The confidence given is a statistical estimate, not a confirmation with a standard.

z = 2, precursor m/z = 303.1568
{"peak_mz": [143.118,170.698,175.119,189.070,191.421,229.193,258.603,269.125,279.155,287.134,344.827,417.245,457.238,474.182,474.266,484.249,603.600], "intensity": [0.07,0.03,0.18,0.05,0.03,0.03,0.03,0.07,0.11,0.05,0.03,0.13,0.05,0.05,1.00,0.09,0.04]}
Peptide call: MVGGGGK
Conf.: 45%
Also possible: MGVGGGK (10%); another sequence or form (45%)
Measured neutral mass: 604.299 Da
Fragment annotation (first sequence): y6-NH3 457.24; y6 474.27

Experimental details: Species in the dataset: Homo sapiens and Mus musculus. The sample: strain: C57BL/6; material: cerebellum; genotype: wild type; extract: whole tissue lysate (8 M urea); method: Orbitrap Exploris 480. The enzyme used for digestion was trypsin. Spectra were acquired by HCD fragmentation.